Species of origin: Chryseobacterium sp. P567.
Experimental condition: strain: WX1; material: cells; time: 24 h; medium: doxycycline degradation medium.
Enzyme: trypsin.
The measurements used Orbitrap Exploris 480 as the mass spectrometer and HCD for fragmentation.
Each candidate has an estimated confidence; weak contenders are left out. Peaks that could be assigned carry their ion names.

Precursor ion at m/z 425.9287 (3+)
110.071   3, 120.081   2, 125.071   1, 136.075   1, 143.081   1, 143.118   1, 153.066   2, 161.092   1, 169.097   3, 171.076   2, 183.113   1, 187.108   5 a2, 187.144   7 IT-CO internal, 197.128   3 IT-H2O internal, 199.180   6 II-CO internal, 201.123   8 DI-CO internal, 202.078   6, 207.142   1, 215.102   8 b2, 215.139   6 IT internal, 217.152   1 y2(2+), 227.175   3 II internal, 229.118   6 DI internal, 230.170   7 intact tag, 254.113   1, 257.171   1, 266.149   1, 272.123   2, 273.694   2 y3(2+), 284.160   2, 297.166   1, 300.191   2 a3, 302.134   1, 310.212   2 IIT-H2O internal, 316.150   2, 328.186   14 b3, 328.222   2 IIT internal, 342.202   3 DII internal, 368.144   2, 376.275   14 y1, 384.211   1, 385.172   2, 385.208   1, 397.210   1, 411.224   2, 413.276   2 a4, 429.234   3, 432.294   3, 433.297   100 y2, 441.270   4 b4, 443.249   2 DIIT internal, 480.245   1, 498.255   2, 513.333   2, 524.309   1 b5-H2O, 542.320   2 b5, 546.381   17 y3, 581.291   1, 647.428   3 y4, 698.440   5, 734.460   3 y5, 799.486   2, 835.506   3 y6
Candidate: VDIITSTLGK[+229.1629]
Conf.: confident, 99%
Modifications: a TMT 6/10/11-plex tag on K10
Precursor error: -0.5 ppm
Explained intensity: 78%